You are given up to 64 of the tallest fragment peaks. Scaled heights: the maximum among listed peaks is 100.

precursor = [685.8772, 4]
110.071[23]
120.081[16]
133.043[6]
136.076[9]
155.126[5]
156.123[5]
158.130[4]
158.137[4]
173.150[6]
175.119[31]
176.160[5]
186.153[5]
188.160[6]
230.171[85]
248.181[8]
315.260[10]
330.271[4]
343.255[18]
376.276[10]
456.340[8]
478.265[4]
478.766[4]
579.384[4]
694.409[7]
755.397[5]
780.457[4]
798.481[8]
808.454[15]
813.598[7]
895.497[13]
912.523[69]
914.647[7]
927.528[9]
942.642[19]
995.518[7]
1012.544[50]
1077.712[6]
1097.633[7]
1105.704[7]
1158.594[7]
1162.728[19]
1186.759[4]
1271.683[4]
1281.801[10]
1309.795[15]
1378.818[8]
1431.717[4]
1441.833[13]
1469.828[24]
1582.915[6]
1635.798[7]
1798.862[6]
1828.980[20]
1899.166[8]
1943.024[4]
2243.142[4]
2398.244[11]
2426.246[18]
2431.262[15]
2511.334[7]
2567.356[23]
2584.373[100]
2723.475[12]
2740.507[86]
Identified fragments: p (2740.507), intact tag (230.171), y5 (912.523), y1 (175.119), b8 (1469.828), immonium H (110.071), b11 (1828.980), b6 (1162.728), b4 (942.642), b1 (343.255), immonium F (120.081), b7 (1309.795), a8 (1441.833), y5-NH3 (895.497), y15 (2398.244), a1 (315.260), a7 (1281.801), immonium Y (136.076), b2 (456.340), y4 (798.481), b3 (813.598), a4 (914.647), y7 (1158.594), y11 (1635.798), b5 (1105.704), immonium C(cam) (133.043), a5 (1077.712), y12 (1798.862), b9 (1582.915), y9 (1431.717), b12 (1943.024), y8 (1271.683)
ID: [+229.1629]-LLK[+229.1629]EYGFC[+57.0215]IMDNHK[+229.1629]ER
Confidence in the match: 99%
Modifications: a TMT 6/10/11-plex tag on the N-terminus, a TMT 6/10/11-plex tag on K3, carbamidomethylation on C8 and a TMT 6/10/11-plex tag on K14
Molecular formula: C114[13C]12H201N28[15N]3O32S2
Monoisotopic mass: 2739.4809 Da
Backbone bonds with an ion: 12 of 15
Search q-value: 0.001
Protein's organism: Homo sapiens

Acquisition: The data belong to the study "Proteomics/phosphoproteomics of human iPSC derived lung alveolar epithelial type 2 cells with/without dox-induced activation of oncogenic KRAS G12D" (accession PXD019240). This sample is of Homo sapiens origin. Sample details: strain: iPSC line with NKX2-1 GFP and SFTPC tdTomato reporters; material: iPSC-derived alveolar epithelial type 2 cells; genotype: doxycycline-inducible KRAS G12D in AAVS1; extract: whole proteome; tmt mix: doxycycline vs vehicle. Protein digestion was performed with trypsin. Instrument used: Q Exactive HF-X. Peaks come from MaxQuant's processed lists, in which most multiply charged fragments are given as 1+.